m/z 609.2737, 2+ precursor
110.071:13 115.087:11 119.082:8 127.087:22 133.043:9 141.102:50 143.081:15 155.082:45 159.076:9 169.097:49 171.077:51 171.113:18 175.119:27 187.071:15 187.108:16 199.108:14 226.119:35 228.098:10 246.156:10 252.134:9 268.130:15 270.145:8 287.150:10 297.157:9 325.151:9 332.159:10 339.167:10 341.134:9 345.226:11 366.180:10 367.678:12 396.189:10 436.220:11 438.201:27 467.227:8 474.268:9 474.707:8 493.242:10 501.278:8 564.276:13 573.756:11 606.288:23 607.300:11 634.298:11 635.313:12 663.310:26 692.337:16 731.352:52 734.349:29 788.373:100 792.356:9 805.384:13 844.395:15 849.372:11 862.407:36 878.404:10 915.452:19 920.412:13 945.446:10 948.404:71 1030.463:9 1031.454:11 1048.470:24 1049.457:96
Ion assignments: internal GP-CO 127.087; immonium C(cam) 133.043; a2 141.102; internal GP 155.082; b2 169.097; internal VA 171.113; y1 175.119; internal PT 199.108; y2 246.156; b3-H2O 252.134; b3 270.145; y3 345.226; y6 2+ 366.180; y4 474.268; y8 2+ 474.707; y10 2+ 573.756; y5 634.298; y6 731.352; y7 788.373; y8 948.404; y9 1049.457
Candidate: APTC(cam)GPC(cam)EVAR
Conf.: 0.99
Other candidates: none close
PTMs: carbamidomethylation on C4 and carbamidomethylation on C7; Elemental formula: C48H80N16O17S2; Calculated mass: 1216.5329 Da; Mass error: -0.0 ppm; Organism: Mus musculus; Observed mass: 1216.533 Da

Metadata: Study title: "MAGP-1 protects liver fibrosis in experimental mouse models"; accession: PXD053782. The sample was obtained from Mus musculus. Sample conditions: material: liver extracellular matrix scaffold; genotype: wild type (Mfap2+/+ littermate); treatment: carbon tetrachloride (CCl4) injection; time: 8 weeks of CCl4; extract: decellularized insoluble matrix, in-solution digest. Cleaved with trypsin. How were the spectra acquired? On LTQ Orbitrap Elite, using HCD.